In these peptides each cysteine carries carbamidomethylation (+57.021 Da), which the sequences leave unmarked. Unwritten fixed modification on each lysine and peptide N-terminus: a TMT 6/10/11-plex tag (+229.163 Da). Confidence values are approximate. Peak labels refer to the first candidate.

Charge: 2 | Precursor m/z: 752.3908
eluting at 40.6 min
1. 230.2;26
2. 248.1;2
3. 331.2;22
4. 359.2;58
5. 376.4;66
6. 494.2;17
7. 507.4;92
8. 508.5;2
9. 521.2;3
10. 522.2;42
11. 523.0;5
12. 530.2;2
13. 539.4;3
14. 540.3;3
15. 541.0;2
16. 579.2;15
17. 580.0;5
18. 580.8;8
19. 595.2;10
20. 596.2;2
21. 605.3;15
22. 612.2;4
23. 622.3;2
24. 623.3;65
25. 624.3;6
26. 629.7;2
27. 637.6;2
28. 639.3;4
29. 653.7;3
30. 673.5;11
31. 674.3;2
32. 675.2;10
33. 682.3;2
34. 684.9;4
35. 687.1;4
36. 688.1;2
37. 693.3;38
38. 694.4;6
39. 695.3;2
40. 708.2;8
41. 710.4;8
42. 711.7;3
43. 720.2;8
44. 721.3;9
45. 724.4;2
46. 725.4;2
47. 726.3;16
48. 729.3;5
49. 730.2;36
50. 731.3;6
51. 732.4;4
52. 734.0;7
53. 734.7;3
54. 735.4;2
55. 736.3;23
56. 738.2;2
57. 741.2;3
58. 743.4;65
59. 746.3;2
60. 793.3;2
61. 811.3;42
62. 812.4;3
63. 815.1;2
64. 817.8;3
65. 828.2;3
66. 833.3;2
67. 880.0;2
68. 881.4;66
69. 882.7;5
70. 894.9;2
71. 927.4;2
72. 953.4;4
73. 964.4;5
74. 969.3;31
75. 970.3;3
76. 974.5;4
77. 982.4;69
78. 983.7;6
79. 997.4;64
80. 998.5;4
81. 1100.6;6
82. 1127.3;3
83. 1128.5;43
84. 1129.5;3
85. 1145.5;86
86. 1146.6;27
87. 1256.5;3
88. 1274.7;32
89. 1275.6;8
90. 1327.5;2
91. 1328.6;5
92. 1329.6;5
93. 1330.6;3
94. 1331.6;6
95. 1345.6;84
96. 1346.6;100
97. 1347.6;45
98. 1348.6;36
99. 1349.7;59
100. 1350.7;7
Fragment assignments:
507.4: y2
1145.5: y7
982.4: y6
376.4: y1
881.4: y5
623.3: b3
743.4: precursor-H2O²⁺
997.4: b6
359.2: b1
1128.5: b7
811.3: b5
522.2: b2
693.3: y3
1146.6: y7 M+1
736.3: b4-H2O
331.2: a1
494.2: a2
726.3: a4
605.3: b3-H2O
595.2: a3
624.3: b3 M+1
694.4: y3 M+1
523.0: b2 M+1
964.4: y6-H2O
998.5: b6 M+1
1129.5: b7 M+1
812.4: b5 M+1
793.3: b5-H2O
508.5: y2 M+1
Interpretation: EYTMGWMK (confidence 99%)
PTMs: only the fixed ones
Chemical formula: C63[13C]8H108N12[15N]2O17S2
Calculated monoisotopic mass: 1502.7667 Da
Share of listed intensity explained: 57%
Cleavages seen: 6 of 7
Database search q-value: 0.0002
Order not shown by the fragments: M4-G5

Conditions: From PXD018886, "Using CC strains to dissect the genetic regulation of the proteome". Species sampled: Mus musculus. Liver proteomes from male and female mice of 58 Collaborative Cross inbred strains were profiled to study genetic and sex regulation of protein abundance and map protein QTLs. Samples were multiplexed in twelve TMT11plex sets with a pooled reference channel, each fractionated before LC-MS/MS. Conditions of this sample: material: liver; strain: Collaborative Cross inbred strains (mixed); mixed: 10 Collaborative Cross mice of both sexes plus pooled reference channel. Digest: trypsin. Instrument: Orbitrap Fusion Lumos; fragmentation: CID. Fragments were measured at unit resolution, so match them within 0.5 m/z.